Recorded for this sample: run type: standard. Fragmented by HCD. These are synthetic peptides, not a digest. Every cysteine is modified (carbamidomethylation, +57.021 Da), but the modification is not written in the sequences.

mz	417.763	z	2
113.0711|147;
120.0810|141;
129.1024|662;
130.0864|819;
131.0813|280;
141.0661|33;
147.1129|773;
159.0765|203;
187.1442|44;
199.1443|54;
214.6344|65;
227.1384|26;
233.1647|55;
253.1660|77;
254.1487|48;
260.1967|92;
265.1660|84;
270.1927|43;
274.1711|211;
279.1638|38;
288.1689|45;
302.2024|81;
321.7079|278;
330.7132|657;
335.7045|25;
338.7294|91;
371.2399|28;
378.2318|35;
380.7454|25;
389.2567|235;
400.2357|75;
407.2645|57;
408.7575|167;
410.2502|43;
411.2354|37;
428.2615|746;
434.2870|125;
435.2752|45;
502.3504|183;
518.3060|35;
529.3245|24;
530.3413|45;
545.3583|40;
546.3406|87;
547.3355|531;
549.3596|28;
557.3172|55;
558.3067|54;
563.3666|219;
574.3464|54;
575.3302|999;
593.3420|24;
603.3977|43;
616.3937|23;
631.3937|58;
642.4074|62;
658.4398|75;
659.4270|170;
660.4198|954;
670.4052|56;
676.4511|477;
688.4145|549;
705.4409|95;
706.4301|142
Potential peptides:
- GTLRFIK, 0.99
Mods: none
Molecular formula: C39H67N11O9
Explained intensity: 76%
Bonds covered: 6 of 6
Neutral mass: 833.511 Da
Annotated peaks: 575.3302 b5, 660.4198 a6, 130.0864 y1-NH3, 147.1129 y1, 428.2615 b4, 129.1024 y1-H2O, 688.4145 b6, 547.3355 a5, 676.4511 y5, 131.0813 a2, 389.2567 y6++, 563.3666 y4, 159.0765 b2, 659.4270 y5-NH3, 408.7575 precursor-H2O++, 120.0810 Imm-F, 260.1967 y2, 338.7294 y5++, 546.3406 y4-NH3, 214.6344 b4++, 407.2645 y3, 670.4052 b6-H2O, 557.3172 b5-H2O, 558.3067 b5-NH3, 254.1487 b3-H2O, 530.3413 internal LRFI, 288.1689 b5++, 410.2502 b4-H2O, 270.1927 internal LR, 545.3583 y4-H2O, 279.1638 b5-H2O++, 411.2354 b4-NH3, 518.3060 internal TLRF, 141.0661 b2-H2O, 371.2399 internal TLR, 335.7045 b6-H2O++